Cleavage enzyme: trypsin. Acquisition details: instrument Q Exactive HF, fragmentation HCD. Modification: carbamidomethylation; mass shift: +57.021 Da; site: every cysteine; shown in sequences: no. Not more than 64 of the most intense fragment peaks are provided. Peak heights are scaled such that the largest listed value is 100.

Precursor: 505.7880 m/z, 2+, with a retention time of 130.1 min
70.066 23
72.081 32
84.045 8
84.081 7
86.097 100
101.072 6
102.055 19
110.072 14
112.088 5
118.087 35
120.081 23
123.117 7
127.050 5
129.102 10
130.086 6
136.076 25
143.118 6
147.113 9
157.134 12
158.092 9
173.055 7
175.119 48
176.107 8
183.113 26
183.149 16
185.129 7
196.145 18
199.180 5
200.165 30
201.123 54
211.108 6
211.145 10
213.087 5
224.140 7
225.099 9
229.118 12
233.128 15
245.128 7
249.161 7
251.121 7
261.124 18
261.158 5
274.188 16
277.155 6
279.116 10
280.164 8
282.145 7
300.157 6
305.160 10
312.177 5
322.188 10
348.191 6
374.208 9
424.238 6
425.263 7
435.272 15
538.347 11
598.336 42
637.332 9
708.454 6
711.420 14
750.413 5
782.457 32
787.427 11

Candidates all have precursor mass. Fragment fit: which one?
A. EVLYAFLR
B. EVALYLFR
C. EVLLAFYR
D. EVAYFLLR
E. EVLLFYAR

EVALYLFR, labeled B.

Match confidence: 99%
Assigned peaks:
72.081: immonium V
84.045: immonium E-H2O
86.097: immonium L/I
102.055: a1
112.088: immonium R-NH3
120.081: immonium F
136.076: immonium Y
157.134: int. AL-CO
158.092: y1-NH3
175.119: y1
185.129: int. AL
201.123: a2
211.108: b2-H2O
229.118: b2
249.161: int. LY-CO
261.158: int. LF
277.155: int. LY
282.145: b3-H2O
300.157: b3
305.160: y2-NH3
322.188: y2
348.191: int. ALY
435.272: y3
598.336: y4
711.420: y5
782.457: y6